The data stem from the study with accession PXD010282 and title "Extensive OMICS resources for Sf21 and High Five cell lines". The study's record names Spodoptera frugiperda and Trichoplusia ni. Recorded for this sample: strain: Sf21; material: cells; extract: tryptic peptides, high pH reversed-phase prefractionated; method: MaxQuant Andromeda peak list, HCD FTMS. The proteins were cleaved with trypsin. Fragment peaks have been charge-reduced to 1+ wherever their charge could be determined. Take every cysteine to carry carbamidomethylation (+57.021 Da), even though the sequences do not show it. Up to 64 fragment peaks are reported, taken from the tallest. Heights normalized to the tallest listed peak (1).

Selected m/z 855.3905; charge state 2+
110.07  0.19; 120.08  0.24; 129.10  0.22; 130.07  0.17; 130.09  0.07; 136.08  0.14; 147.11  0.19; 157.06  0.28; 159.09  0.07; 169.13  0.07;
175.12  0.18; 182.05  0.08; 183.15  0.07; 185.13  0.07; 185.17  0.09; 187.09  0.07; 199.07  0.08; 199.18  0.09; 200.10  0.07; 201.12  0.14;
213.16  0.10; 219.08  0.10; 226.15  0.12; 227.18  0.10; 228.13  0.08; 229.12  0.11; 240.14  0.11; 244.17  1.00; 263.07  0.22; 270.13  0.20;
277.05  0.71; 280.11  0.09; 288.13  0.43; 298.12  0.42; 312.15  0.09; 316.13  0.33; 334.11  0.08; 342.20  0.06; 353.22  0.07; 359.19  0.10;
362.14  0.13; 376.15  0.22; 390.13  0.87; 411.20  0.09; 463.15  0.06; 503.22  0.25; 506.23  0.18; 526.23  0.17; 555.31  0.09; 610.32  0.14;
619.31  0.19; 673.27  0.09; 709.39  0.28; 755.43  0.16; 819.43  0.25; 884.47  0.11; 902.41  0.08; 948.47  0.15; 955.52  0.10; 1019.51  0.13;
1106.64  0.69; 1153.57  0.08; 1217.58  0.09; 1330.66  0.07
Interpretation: EWLDM(ox)AESILM(ox)DPK
Estimated confidence: 0.99
Mods: oxidation on M5 and oxidation on M11
Molecular formula: C74H116N16O26S2
Monoisotopic mass: 1708.7688 Da
Mass error: -1.4 ppm
Intensity explained: 43%
Backbone bonds with an ion: 9 of 13
Protein: Uncharacterized protein LOC118269000 isoform X4 (LOC118269000, A0A9R0EK25)
Protein positions: 118-131
Organism: Spodoptera frugiperda
Precursor neutral mass: 1708.766 Da
Peaks accounted for: 147.11 [y1] | 244.17 [y2] | 359.19 [y3] | 506.23 [y4] | 619.31 [y5] | 819.43 [y7] | 948.47 [y8] | 1019.51 [y9] | 316.13 [b2] | 129.10 [y1-H2O] | 130.09 [y1-NH3] | 226.15 [y2-H2O] | 555.31 [y5-CH4SO] | 755.43 [y7-CH4SO] | 884.47 [y8-CH4SO] | 955.52 [y9-CH4SO] | 1330.66 [y12-CH4SO] | 298.12 [b2-H2O] | 411.20 [b3-H2O] | 526.23 [b4-H2O] | 673.27 [b5-H2O] | 288.13 [a2] | 334.11 [int. DM(ox)A] | 376.15 [int. LDM(ox)] | 463.15 [int. DM(ox)AE] | 159.09 [Imm-W]